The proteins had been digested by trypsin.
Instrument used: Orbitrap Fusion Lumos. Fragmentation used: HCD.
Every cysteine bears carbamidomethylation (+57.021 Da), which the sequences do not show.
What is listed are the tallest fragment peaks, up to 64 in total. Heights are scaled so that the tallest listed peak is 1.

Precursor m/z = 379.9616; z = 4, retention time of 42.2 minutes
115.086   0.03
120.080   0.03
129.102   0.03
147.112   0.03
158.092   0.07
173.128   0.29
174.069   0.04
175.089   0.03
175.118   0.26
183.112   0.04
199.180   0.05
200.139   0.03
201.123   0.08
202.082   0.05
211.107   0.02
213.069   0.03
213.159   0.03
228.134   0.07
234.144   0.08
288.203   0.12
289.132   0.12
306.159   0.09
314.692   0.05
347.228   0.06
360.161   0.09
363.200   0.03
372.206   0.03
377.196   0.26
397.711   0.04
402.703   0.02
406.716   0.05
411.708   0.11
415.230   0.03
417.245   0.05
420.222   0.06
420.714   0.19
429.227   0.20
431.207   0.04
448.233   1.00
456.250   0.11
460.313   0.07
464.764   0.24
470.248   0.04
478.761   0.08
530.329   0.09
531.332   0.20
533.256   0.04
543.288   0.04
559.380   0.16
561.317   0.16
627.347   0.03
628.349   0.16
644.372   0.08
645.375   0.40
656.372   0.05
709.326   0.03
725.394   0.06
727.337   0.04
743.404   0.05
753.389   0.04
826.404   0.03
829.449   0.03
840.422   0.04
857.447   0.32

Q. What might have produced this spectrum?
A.
- KREELSNVLAAMR (prob. 99%)

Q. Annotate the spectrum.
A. 158.092 = y1-NH3, 173.128 = int(LS-CO), 175.118 = y1, 183.112 = int(LS-H2O), 201.123 = int(LS), 202.082 = int(SN), 213.159 = int(VL), 289.132 = y2-NH3, 306.159 = y2, 363.200 = b6-H2O²⁺, 372.206 = b6²⁺, 377.196 = y3, 420.222 = b7-H2O²⁺, 420.714 = b7-NH3²⁺, 429.227 = b7²⁺, 431.207 = y4-NH3, 448.233 = y4, 470.248 = b8-NH3²⁺, 478.761 = b8²⁺, 543.288 = b4, 561.317 = y5, 656.372 = b5, 725.394 = b6-H2O, 743.404 = b6, 829.449 = a7, 840.422 = b7-NH3, 857.447 = b7

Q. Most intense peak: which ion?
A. What appears at m/z 448.233 is y4, namely the last 4 residues (AAMR), charge 1+.

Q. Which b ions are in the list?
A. b4, b5, b6, b7 and b8.

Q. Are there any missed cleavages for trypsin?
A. 2, after K1 and R2.

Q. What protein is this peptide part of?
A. Large ribosomal subunit protein eL36 (RPL36, Q9Y3U8), residues 86 to 98.